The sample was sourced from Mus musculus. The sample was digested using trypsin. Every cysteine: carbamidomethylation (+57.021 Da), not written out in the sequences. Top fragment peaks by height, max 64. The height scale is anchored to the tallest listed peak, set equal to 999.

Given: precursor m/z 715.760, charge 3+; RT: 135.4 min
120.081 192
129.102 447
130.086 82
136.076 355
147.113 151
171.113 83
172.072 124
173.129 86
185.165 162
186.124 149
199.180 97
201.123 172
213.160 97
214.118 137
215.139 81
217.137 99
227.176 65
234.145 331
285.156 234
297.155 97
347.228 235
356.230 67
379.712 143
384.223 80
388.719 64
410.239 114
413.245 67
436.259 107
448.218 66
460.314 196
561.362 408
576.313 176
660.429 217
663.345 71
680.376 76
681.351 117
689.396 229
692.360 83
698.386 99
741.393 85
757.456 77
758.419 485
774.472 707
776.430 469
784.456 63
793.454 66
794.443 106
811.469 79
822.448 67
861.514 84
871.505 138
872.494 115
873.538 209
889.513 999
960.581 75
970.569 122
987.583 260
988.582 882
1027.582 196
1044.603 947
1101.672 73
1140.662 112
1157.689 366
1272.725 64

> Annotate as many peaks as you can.
147.11 -> y1 +K, 234.15 -> y2 +S, 347.23 -> y3 +L, 460.31 -> y4 +L, 561.36 -> y5 +T, 660.43 -> y6 +V, 774.47 -> y7 +N, 873.54 -> y8 +V, 987.58 -> y9 +N, 1044.60 -> y10 +G, 1157.69 -> y11 +L, 576.31 -> b5, 689.40 -> b6 +L, 776.43 -> b7 +S, 388.72 -> b7++, 889.51 -> b8 +L, 988.58 -> b9 +V, 1101.67 -> b10 +L, 1272.73 -> b12 +GN, 129.10 -> y1-H2O, 130.09 -> y1-NH3, 1027.58 -> y10-NH3, 758.42 -> b7-H2O, 379.71 -> b7-H2O++, 871.51 -> b8-H2O, 872.49 -> b8-NH3, 436.26 -> b8-H2O++, 970.57 -> b9-H2O, 861.51 -> a8, 960.58 -> a9, 171.11 -> int. GL, 172.07 -> int. NG, 173.13 -> int. LS-CO, 185.17 -> int. LV-CO, 186.12 -> int. NV-CO, 199.18 -> int. LL-CO, 201.12 -> int. LS, 213.16 -> int. LV, 214.12 -> int. NV, 215.14 -> int. TL, 227.18 -> int. LL, 285.16 -> int. NGL, 384.22 -> int. VLGN, 448.22 -> int. NGLY, 136.08 -> imm. Y

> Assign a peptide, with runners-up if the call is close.
* KNGLYLSLVLGNVNVTLLSK [firm, 99%]

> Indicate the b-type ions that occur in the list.
b5, b6, b7, b8, b9, b10 and b12.

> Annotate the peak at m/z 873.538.
Ion y8 is the peak at m/z 873.538: the last 8 residues (VNVTLLSK), charge 1+.

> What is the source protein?
Transmembrane protein 120A (Tmem120a, Q8C1E7), residues 104 to 123.

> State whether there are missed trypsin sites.
n = 1; after K1.